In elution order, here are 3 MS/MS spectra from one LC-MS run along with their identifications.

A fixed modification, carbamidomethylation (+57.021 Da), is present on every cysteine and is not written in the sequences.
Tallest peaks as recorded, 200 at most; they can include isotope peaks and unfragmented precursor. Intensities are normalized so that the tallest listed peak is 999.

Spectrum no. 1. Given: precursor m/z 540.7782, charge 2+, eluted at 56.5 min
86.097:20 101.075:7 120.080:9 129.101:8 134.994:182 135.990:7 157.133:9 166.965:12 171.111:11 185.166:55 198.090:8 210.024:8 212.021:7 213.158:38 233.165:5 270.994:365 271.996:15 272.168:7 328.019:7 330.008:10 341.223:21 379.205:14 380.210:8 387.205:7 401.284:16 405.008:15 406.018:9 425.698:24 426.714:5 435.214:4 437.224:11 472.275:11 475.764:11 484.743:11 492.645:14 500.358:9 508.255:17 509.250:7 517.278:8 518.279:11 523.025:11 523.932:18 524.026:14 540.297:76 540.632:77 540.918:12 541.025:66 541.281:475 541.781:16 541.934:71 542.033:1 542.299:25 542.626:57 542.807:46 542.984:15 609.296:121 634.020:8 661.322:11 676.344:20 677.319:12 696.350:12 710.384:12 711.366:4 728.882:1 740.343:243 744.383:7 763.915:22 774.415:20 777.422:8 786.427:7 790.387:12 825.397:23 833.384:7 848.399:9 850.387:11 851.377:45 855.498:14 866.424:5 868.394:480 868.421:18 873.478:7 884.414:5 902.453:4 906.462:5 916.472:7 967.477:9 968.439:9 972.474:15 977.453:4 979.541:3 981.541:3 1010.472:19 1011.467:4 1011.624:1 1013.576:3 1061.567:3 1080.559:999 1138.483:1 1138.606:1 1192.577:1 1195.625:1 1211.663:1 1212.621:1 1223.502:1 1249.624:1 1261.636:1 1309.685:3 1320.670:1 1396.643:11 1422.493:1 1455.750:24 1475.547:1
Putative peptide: LVQMTEGFR
Estimated confidence: 0.99
Calculated monoisotopic mass: 1079.5434 Da
Peak labels: 86.097 (Imm-L/I), 120.080 (Imm-F), 185.166 (a2), 213.158 (b2), 341.223 (b3), 379.205 (y3), 425.698 (y7-H2O++), 508.255 (y4), 609.296 (y5), 740.343 (y6), 850.387 (y7-H2O), 851.377 (y7-NH3), 868.394 (y7), 967.477 (y8)

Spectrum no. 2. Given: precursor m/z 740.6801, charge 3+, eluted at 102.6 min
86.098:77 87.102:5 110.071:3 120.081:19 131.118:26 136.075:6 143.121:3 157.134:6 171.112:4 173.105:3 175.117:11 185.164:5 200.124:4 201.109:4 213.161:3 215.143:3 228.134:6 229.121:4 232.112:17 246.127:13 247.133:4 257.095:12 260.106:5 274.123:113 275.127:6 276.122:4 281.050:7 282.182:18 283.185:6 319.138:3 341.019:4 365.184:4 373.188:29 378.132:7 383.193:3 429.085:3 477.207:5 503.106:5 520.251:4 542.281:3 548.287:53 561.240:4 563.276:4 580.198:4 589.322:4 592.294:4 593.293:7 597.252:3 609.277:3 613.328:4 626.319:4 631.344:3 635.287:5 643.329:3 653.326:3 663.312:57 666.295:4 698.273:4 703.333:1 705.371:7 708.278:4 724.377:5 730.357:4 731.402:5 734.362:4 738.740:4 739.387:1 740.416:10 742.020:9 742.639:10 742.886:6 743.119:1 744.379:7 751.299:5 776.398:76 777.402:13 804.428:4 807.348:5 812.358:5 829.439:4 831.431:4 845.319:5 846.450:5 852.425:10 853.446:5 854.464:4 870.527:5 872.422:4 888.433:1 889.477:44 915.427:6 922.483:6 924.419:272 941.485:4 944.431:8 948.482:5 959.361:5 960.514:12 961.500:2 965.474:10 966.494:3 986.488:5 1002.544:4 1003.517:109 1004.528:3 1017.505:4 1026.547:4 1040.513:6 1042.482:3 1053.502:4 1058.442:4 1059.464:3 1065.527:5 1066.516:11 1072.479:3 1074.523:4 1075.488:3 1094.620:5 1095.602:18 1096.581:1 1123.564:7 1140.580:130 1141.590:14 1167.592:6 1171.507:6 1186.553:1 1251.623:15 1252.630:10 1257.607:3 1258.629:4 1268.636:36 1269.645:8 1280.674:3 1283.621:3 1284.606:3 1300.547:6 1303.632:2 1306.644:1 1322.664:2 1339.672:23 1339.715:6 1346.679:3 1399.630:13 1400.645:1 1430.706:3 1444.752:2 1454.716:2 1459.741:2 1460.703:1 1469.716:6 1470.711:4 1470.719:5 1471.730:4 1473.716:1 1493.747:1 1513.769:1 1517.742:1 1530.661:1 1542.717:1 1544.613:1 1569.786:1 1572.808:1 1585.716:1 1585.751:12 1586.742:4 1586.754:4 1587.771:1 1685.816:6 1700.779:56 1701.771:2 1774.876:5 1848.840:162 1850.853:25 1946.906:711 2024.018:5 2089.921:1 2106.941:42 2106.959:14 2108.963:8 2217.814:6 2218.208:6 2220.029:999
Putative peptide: LCVFDDMAQHNILDMLER
Estimated confidence: 0.99
Calculated monoisotopic mass: 2219.0173 Da | Source protein: Adenine deaminase (PFLU_0667, C3K8W2) | Protein positions: 249-266
Peak labels: 86.098 (Imm-L/I), 87.102 (Imm-L/I iso1), 110.071 (Imm-H), 120.081 (Imm-F), 175.117 (y1), 200.124 (y3-H2O++), 228.134 (internal-NI), 232.112 (internal-CV-CO), 246.127 (a2), 247.133 (a2 iso1), 260.106 (internal-CV), 274.123 (b2), 275.127 (b2 iso1), 373.188 (b3), 520.251 (b4), 548.287 (y4), 626.319 (y10-NH3++), 635.287 (b5), 663.312 (y5), 776.398 (y6), 777.402 (y6 iso1), 889.477 (y7), 915.427 (y15-H2O++), 924.419 (y15++), 986.488 (y8-NH3), 1003.517 (y8), 1004.528 (y8 iso1), 1123.564 (y9-NH3), 1140.580 (y9), 1141.590 (y9 iso1), 1251.623 (y10-NH3), 1252.630 (y10-NH3 iso1), 1268.636 (y10), 1269.645 (y10 iso1), 1322.664 (y11-NH3), 1339.672 (y11), 1585.751 (y13), 1586.742 (y13 iso1), 1586.754 (y13 iso1), 1700.779 (y14), 1701.771 (y14 iso1), 1946.906 (y16), 2089.921 (y17-NH3), 2106.941 (y17), 2220.029 (precursor)

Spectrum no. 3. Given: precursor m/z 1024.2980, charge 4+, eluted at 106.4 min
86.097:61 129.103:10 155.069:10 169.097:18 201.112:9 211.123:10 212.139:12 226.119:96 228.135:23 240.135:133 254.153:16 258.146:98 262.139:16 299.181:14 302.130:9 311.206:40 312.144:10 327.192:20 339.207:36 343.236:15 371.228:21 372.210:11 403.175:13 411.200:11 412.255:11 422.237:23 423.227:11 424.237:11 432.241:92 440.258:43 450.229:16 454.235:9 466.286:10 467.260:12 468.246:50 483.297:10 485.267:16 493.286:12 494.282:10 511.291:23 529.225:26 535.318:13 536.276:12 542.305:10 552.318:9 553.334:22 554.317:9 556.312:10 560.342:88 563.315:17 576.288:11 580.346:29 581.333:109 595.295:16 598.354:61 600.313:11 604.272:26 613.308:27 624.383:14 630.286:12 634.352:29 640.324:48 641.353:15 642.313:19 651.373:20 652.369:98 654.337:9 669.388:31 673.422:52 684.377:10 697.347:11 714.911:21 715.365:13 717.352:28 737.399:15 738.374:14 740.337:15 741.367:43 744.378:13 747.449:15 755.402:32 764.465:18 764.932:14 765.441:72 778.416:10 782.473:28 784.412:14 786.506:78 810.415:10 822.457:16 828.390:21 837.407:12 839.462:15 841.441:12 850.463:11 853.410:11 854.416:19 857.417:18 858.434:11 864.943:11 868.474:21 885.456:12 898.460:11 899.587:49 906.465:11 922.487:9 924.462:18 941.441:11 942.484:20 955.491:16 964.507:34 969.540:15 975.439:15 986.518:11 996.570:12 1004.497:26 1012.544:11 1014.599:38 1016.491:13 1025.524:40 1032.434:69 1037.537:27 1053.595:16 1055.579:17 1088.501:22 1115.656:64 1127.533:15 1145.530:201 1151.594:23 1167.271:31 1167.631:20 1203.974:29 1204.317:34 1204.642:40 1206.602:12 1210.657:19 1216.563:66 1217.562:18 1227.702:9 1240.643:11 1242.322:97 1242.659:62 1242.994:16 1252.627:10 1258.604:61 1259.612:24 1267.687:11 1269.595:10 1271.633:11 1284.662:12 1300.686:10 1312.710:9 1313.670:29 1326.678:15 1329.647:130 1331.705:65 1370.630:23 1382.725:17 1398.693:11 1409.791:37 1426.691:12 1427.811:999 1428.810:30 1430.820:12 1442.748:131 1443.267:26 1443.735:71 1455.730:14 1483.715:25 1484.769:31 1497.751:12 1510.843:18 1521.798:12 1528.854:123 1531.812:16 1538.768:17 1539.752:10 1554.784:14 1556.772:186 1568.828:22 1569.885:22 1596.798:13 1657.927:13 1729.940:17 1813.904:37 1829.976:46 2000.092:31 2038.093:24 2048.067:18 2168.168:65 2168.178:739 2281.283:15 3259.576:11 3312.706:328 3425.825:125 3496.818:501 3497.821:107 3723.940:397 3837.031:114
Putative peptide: GTVLNLALGFSHPVDYELPAGITAETPSQTDILIKGIDK
Estimated confidence: 0.99
Calculated monoisotopic mass: 4093.1623 Da | Source protein: Large ribosomal subunit protein uL6 (rplF, A0AAN2L3A1) | Protein positions: 100-138
Peak labels: 86.097 (Imm-L/I), 129.103 (y1-H2O), 169.097 (internal-PA), 226.119 (internal-PAG), 228.135 (internal-LN), 240.135 (b3-H2O), 258.146 (b3), 262.139 (y2), 343.236 (a4), 371.228 (b4), 412.255 (internal-LNLA), 432.241 (y4), 467.260 (b5-H2O), 468.246 (b5-NH3), 485.267 (b5), 529.225 (internal-PSQTD), 560.342 (y5), 580.346 (b6-H2O), 581.333 (b6-NH3), 598.354 (b6), 651.373 (b7-H2O), 652.369 (b7-NH3), 669.388 (b7), 673.422 (y6), 764.465 (b8-H2O), 764.932 (y14++), 765.441 (b8-NH3), 782.473 (b8), 786.506 (y7), 822.457 (b9-NH3), 898.460 (b17-H2O++), 899.587 (y8), 955.491 (b18-NH3++), 969.540 (b10-NH3), 1012.544 (b19++), 1014.599 (y9), 1055.579 (b11-H2O), 1115.656 (y10), 1203.974 (y34+++), 1204.317 (y34+++ iso1), 1204.642 (y34+++ iso2), 1210.657 (b12), 1240.643 (b36+++), 1312.710 (y37+++), 1382.725 (b27++), 1409.791 (y13-H2O), 1427.811 (y13), 1428.810 (y13 iso1), 1442.748 (y27++), 1510.843 (y14-H2O), 1521.798 (b15), 1528.854 (y14), 1554.784 (y29++), 1657.927 (y15), 1813.904 (b17), 1829.976 (y17), 2000.092 (y19), 2168.178 (y21), 2281.283 (y22), 3312.706 (y31), 3425.825 (y32), 3496.818 (y33), 3497.821 (y33 iso1), 3723.940 (y35), 3837.031 (y36)

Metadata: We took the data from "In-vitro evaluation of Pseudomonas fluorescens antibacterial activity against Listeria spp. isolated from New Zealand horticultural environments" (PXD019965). Species: Pseudomonas fluorescens. Cultures grown 24 h in BHI broth, pelleted; whole-cell lysates urea-denatured, cysteines alkylated with iodoacetamide, trypsin digested; nanoLC-MS/MS on TripleTOF 6600 with information-dependent acquisition, ProteinPilot search against UniProt P. fluorescens. Sample conditions: material: cells; medium: BHI broth; time: 24 h growth; extract: whole-cell lysate, tryptic digest. Proteolysis was carried out with trypsin. The instrument used was TripleTOF 6600.